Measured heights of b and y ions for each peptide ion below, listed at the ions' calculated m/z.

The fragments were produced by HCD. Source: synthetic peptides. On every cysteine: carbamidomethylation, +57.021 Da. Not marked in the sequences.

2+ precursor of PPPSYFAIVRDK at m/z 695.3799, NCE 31
147.113	1	y1
195.113	8	b2
262.140	1	y2
379.198	1	b4
418.241	1	y3
424.753	1	y7(2+)
506.285	1	y8(2+)
517.309	2	y4
542.261	1	b5
549.801	2	y9(2+)
564.814	1	b10(2+)
598.327	20	y10(2+)
622.327	3	b11(2+)
630.393	3	y5
646.854	100	y11(2+)
689.329	1	b6
701.430	5	y6
760.366	1	b7
848.499	5	y7
873.451	1	b8
972.519	1	b9
1011.562	3	y8
1098.594	4	y9
1195.647	24	y10
1292.700	4	y11

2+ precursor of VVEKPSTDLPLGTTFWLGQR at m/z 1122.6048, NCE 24
175.119	11	y1
199.144	24	b2
328.187	36	b3
360.199	13	y3
456.282	28	b4
473.283	6	y4
553.334	6	b5
640.366	8	b6
659.362	9	y5
741.414	5	b7
806.431	5	y6
856.441	44	b8
894.968	18	y16(2+)
907.478	8	y7
959.015	47	y17(2+)
969.525	44	b9
1008.526	5	y8
1023.536	31	y18(2+)
1065.548	12	y9
1066.578	5	b10
1179.662	11	b11
1275.684	72	y11
1337.731	5	b13
1388.769	32	y12
1503.795	7	y13
1604.843	5	y14
1691.875	7	y15
1788.928	100	y16

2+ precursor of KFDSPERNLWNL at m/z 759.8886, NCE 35
132.102	8	y1
246.145	26	y2
276.171	24	b2
391.198	37	b3
432.224	10	y3
478.230	12	b4
487.738	14	b8(2+)
544.280	23	b9(2+)
637.320	23	b10(2+)
694.341	33	b11(2+)
815.452	17	y6
860.426	8	b7
944.495	6	y7
974.469	14	b8
1041.548	70	y8
1087.553	31	b9
1128.580	100	y9
1243.607	59	y10
1273.632	12	b10
1390.675	43	y11

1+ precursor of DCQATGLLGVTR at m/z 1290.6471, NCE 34
175.119	37	y1
276.065	3	b2
276.167	5	y2
375.235	3	y3
404.123	9	b3
432.257	8	y4
475.161	10	b4
545.341	6	y5
576.208	5	b5
633.230	11	b6
658.425	4	y6
715.446	9	y7
746.314	21	b7
816.494	5	y8
859.398	5	b8
887.531	7	y9
916.419	7	b9
1015.589	4	y10
1175.620	100	y11

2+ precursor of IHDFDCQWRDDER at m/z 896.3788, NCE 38
175.119	36	y1
251.150	32	b2
304.162	100	y2
366.177	18	b3
419.188	12	y3
582.746	19	y8(2+)
713.794	16	y10(2+)
1373.569	7	b10
1488.596	18	b11

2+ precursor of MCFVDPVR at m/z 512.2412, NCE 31
175.119	12	y1
292.078	41	b2
371.240	100	y3
439.147	10	b3
446.721	9	y7(2+)
486.267	23	y4
585.336	37	y5
653.242	1	b5
732.404	95	y6
892.435	29	y7